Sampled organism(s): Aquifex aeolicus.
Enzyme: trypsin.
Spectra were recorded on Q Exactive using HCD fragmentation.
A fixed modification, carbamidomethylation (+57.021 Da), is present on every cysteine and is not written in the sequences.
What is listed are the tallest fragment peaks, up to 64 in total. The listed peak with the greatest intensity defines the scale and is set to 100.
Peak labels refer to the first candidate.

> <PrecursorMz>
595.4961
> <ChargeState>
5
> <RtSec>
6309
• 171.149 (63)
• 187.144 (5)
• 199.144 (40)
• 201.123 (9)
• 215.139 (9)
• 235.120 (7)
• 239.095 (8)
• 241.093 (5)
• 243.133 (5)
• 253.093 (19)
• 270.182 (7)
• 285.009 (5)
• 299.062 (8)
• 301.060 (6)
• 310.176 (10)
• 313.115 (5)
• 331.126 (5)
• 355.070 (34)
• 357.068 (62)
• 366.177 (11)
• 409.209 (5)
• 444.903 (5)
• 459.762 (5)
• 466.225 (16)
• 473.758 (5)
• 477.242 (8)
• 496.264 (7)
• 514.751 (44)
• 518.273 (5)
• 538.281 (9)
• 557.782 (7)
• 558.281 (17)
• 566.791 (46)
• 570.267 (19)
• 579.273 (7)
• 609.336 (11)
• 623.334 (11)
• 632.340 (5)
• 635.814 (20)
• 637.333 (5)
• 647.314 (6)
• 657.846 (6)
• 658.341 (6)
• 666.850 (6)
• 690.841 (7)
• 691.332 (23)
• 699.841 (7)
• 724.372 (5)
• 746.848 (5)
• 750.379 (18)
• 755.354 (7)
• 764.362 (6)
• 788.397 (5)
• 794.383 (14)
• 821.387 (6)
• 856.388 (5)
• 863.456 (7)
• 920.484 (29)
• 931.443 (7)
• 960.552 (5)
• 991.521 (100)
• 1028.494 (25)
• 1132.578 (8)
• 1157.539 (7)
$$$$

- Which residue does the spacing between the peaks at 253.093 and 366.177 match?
  The peaks are 113.084 apart, matching leucine or isoleucine (L/I) with residue mass 113.084.

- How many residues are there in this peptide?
  Length: 25 residues.

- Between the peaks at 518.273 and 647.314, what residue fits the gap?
  The step is 129.041; glutamate (E) has residue mass 129.043 and matches it.

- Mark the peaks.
  310.176 -> y2, 518.273 -> y4, 647.314 -> y5, 794.383 -> y6, 931.443 -> y7, 466.225 -> y7++, 1028.494 -> y8, 514.751 -> y8++, 1157.539 -> y9, 579.273 -> y9++, 635.814 -> y10++, 699.841 -> y11++, 764.362 -> y12++, 821.387 -> y13++, 253.093 -> b2, 366.177 -> b3, 473.758 -> b8++, 538.281 -> b9++, 1132.578 -> b10, 566.791 -> b10++, 623.334 -> b11++, 666.850 -> b12++, 444.903 -> b12+++, 788.397 -> b14++, 570.267 -> y9-H2O++, 690.841 -> y11-H2O++, 691.332 -> y11-NH3++, 755.354 -> y12-H2O++, 856.388 -> y14-NH3++, 477.242 -> b4-NH3, 557.782 -> b10-H2O++, 558.281 -> b10-NH3++, 657.846 -> b12-H2O++, 658.341 -> b12-NH3++, 201.123 -> internal IS, 215.139 -> internal LE-CO, 235.120 -> internal PH, 243.133 -> internal LE, 313.115 -> internal SNE-H2O, 331.126 -> internal SNE

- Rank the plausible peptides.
  1. DHLKPQNLEGISNEQIEPHFEAHYK	0.99